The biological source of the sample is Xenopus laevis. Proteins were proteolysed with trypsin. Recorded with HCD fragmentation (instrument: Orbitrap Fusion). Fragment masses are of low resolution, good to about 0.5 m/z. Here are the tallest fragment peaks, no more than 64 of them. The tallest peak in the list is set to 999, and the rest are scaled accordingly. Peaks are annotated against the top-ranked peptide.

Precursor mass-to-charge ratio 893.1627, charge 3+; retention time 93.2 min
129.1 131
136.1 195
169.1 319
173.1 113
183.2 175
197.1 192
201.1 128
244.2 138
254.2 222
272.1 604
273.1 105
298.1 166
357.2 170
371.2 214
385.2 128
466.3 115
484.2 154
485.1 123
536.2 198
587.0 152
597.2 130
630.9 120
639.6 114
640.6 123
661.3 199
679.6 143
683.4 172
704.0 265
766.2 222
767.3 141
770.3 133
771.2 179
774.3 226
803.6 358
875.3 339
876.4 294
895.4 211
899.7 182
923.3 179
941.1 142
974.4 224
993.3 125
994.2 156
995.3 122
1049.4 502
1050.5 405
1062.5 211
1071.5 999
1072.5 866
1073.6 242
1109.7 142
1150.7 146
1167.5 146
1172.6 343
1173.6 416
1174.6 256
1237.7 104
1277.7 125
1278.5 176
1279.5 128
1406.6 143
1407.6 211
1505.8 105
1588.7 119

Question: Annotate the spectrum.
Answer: y11 1071.5, b3 272.1, b10 1049.4, b10 iso1 1050.5, b15 2+ 803.6, y12 1172.6, y9 875.3, b13 2+ 704.0, y8 774.3, y10 974.4, y7 661.3, y11 2+ 536.2, b12 1278.5, a4 357.2, b5 484.2, y12 2+ 587.0, b13 1406.6, y18 2+ 941.1, b6 597.2, b2 201.1, b4 385.2, b12 iso1 1279.5, b15-H2O 1588.7, b5-H2O 466.3, b12 2+ 639.6, a2 173.1, b14 1505.8

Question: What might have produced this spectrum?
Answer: LSALVIAEHDTQQVTPVTLSAITAAK
ID confidence: 0.99
Lower-ranked matches: n/a

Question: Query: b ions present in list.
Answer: b2, b3, b4, b5, b6, b10, b12, b13, b14 and b15.